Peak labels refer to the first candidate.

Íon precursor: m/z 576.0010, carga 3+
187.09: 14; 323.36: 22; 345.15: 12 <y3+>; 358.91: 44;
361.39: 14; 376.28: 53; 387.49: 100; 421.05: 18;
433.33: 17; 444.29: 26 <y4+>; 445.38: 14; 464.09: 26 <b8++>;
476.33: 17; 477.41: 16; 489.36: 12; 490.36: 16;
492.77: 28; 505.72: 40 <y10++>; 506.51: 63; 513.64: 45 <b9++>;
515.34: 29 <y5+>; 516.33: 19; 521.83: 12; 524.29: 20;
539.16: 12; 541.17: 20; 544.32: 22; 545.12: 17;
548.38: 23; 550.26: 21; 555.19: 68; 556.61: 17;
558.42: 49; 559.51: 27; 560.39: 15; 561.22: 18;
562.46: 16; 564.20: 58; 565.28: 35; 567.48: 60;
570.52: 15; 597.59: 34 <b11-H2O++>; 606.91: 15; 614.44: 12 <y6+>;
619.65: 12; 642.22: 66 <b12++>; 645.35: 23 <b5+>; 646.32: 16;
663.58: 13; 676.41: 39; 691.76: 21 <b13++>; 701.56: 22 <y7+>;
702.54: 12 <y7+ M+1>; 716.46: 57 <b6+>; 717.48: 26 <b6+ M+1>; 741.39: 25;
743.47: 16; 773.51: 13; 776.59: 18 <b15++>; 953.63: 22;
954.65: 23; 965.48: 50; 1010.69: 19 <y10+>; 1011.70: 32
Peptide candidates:
  (+229.16)-GPGM(+15.99)GAPLVSVAVVAR: 90%
Calculated monoisotopic mass: 1724.9810 Da
Precursor error: +0.1 ppm
Share of listed intensity explained: 28%
From protein: tRNA N6-adenosine threonylcarbamoyltransferase (OSGEP, Q9NPF4)
Protein's organism: Homo sapiens
Measured neutral mass: 1724.981 Da

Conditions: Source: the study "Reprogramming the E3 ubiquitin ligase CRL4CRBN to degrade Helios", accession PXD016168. The sample is from Homo sapiens. Conditions of this sample: run type: fraction series; strain: Jurkat; material: cells; health: T-cell acute lymphoblastic leukemia cell line; time: 4 hours; tmt channels: vehicle (DMSO) x3, ALV1 1 µM, ALV2 1 µM; fraction: 22. The proteins had been digested by trypsin. Which instrument and fragmentation? Orbitrap Fusion Lumos and CID. Low-resolution MS/MS; allow 0.5 m/z on fragment masses.